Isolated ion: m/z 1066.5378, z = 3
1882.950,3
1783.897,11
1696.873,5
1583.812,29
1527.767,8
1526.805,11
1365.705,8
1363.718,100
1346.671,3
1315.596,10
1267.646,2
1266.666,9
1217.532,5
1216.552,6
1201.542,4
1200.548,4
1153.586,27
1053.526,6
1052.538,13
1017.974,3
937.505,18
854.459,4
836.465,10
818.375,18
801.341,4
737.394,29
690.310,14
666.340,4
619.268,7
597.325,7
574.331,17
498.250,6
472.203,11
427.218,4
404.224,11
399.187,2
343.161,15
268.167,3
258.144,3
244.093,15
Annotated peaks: 404.22 is y3, 574.33 is y5, 737.39 is y6, 836.47 is y7, 937.51 is y8, 1052.54 is y9, 1153.59 is y10, 1266.67 is y11, 1363.72 is y12, 1583.81 is y14, 1696.87 is y15, 244.09 is b2, 343.16 is b3, 472.20 is b4, 619.27 is b5, 690.31 is b6, 818.38 is b7, 1216.55 is b11, 801.34 is b7-17, 258.14 is internal SIG, 399.19 is internal PDSV, 427.22 is internal PLTD, 597.33 is internal PDSVVV
Best hit: NEVEFAQPDSVVVSIGYPLTDTVYGLTQR 99%
Modified residues: none
Chemical formula: C143H221N35O48
Explained intensity: 79%
Cleavages seen: 18 of 28
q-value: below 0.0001
From protein: Uncharacterized protein (SMACR_00552, A0A8S8ZX60)
Position in protein: 79-107
Taxon: Sordaria macrospora
Measured neutral mass: 3196.592 Da
Order not shown by the fragments: N1-E2, P8-V11, V12-S14, G16-Y17, G25-L26, T27-R29

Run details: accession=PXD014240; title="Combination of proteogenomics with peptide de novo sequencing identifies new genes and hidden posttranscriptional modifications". Source organism: Sordaria macrospora. Recorded for this sample: strain: R19027 (wild type); genotype: wild type; genome: PRJNA391581; material: mycelium; time: 7 days; medium: BMM liquid medium; method: trypsin digestion, pH 8. Protease: trypsin.